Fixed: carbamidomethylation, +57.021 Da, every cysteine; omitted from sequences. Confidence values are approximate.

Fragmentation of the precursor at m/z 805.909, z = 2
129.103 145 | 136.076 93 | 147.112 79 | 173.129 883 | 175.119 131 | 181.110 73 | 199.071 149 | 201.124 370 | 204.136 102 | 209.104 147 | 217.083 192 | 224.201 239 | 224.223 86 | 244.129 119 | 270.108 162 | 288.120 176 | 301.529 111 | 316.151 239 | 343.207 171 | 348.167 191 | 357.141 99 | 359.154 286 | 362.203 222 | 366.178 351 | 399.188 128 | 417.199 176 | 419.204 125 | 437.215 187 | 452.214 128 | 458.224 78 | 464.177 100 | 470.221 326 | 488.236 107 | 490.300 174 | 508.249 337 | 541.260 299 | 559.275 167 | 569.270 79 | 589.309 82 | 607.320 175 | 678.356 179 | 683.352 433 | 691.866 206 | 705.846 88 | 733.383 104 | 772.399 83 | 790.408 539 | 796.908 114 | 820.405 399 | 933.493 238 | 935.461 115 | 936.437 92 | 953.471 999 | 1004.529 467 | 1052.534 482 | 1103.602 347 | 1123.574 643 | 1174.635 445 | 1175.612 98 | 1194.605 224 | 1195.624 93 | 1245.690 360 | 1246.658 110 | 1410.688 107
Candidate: SIDTAAVYGNEKGTGK, 99%
Explained intensity: 57%
Fragment matches: 129.103 -> y1-H2O | 136.076 -> imm(Y) | 147.112 -> y1 | 173.129 -> a2 | 199.071 -> internal DT-H2O | 201.124 -> b2 | 204.136 -> y2 | 217.083 -> internal DT | 244.129 -> internal TAA | 270.108 -> internal DTA-H2O | 288.120 -> internal DTA | 316.151 -> b3 | 359.154 -> internal DTAA | 362.203 -> y4 | 399.188 -> b4-H2O | 417.199 -> b4 | 464.177 -> internal YGNE | 470.221 -> b5-H2O | 488.236 -> b5 | 490.300 -> y5 | 541.260 -> b6-H2O | 559.275 -> b6 | 705.846 -> y14(2+) | 733.383 -> y7 | 772.399 -> y8-H2O | 790.408 -> y8 | 796.908 -> parent-H2O(2+) | 935.461 -> y9-H2O | 936.437 -> y9-NH3 | 953.471 -> y9 | 1052.534 -> y10 | 1123.574 -> y11 | 1194.605 -> y12 | 1410.688 -> y14

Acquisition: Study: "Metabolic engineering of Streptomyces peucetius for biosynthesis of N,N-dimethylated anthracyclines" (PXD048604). Sample source (organism): Streptomyces peucetius subsp. caesius. Peptides were produced with trypsin as the protease. MS/MS on Q Exactive HF, fragmentation by HCD.